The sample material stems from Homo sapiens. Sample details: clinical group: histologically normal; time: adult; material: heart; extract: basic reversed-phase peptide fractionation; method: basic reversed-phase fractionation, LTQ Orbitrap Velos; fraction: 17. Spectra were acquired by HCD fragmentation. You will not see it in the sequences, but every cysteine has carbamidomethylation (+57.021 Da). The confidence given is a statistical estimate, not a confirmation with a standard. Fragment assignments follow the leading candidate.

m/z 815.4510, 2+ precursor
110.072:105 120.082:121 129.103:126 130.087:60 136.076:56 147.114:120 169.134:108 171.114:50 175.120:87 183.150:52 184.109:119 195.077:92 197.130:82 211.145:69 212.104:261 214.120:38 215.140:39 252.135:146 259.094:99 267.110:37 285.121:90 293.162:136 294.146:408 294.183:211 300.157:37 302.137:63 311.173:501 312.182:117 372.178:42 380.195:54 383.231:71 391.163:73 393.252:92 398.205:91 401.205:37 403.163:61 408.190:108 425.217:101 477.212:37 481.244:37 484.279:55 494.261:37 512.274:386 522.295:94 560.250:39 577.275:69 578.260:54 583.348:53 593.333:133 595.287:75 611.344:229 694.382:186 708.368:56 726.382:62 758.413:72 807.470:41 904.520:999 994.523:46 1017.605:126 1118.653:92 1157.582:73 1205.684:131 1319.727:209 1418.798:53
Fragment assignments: y1 +K 147.11 | y2 +F 294.18 | y3 +V 393.25 | y4 +E 522.30 | y5 +A 593.33 | y6 +T 694.38 | y7 +I 807.47 | y8 +P 904.52 | y9 +I 1017.61 | y10 +T 1118.65 | y11 +S 1205.68 | y12 +N 1319.73 | y13 +V 1418.80 | b2 +NP 212.10 | b3 +V 311.17 | b4 +N 425.22 | b7 +STI 726.38 | y1-H2O 129.10 | y1-NH3 130.09 | b2-NH3 195.08 | b3-H2O 293.16 | b3-NH3 294.15 | b4-NH3 408.19 | b6-H2O 595.29 | b7-H2O 708.37 | a2 184.11 | internal PV-CO 169.13 | internal IP-CO 183.15 | internal PV 197.13 | internal IP 211.15 | internal VN 214.12 | internal TI 215.14 | internal AEV 300.16 | internal TAE 302.14 | internal PITA 383.23 | internal PVNS 398.21 | internal TAEV 401.21 | internal PITAE 512.27 | internal PITAEV 611.34 | imm. F 120.08
ID: NPVNSTIPITAEVFK 0.99
Modifications: none | Calculated monoisotopic mass: 1628.8774 Da | Bonds covered: 13 of 14 | From protein: Malate dehydrogenase, mitochondrial (MDH2, P40926) | Protein positions: 142-156 | Species: Homo sapiens | Observed mass: 1628.887 Da | Order not fixed by the main ion series: N1-P2